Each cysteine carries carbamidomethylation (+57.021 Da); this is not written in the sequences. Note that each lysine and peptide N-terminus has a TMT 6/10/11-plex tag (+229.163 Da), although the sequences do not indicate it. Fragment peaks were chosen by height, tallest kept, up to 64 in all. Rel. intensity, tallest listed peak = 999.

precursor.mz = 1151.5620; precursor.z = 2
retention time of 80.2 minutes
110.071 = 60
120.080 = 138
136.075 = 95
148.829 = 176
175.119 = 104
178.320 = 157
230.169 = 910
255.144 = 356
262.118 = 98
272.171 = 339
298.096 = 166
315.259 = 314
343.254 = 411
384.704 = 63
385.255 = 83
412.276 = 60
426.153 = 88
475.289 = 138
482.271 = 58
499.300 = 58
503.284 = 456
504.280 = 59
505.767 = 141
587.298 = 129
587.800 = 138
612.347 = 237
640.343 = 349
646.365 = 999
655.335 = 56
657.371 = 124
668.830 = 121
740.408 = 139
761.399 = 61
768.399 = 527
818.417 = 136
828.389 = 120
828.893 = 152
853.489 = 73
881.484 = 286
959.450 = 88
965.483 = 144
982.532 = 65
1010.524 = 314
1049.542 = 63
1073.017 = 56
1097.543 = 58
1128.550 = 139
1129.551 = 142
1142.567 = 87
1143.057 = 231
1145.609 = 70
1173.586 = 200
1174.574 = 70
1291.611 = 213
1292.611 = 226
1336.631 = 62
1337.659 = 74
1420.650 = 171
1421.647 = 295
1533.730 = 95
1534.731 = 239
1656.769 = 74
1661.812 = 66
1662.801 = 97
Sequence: ICHQIEYYFGDFNLPR with an M+1 precursor (confidence 85%)
Mods: only the fixed ones; Explained intensity: 81%; Backbone bonds with an ion: 15 of 15; Protein match: Lupus La protein (SSB, P05455); Observed mass: 2301.109 Da (M+1 peak); Order taken from the database: none
Identified fragments: {"y1": 175.119, "y2": 272.171, "y3": 385.255, "y4": 499.300, "y5": 646.365, "y6": 761.399, "y7": 818.417, "y8": 965.483, "y9": 1128.550, "y10": 1291.611, "y11": 1420.650, "y12": 1533.730, "b1": 343.254, "b2": 503.284, "b3": 640.343, "b4": 768.399, "b5": 881.484, "b6": 1010.524, "b7": 1173.586, "b8 2+": 668.830, "b11 2+": 828.389, "y2-NH3": 255.144, "y4-NH3": 482.271, "a1": 315.259, "a2": 475.289, "a3": 612.347, "a4": 740.408, "a5": 853.489, "a6": 982.532, "int. FN": 262.118, "int. CH": 298.096, "int. CHQ": 426.153, "imm H": 110.071, "imm F": 120.080, "imm Y": 136.075, "tag ion": 230.169, "b11 2+ isotope": 828.893, "y9 isotope": 1129.551, "y10 isotope": 1292.611, "y11 isotope": 1421.647, "y12 isotope": 1534.731}

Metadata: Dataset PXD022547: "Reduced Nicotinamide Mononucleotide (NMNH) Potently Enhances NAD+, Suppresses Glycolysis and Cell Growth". The origin of the sample is Homo sapiens. Protease for the digest: trypsin. The instrument was Orbitrap Fusion Lumos, and the fragmentation method was HCD.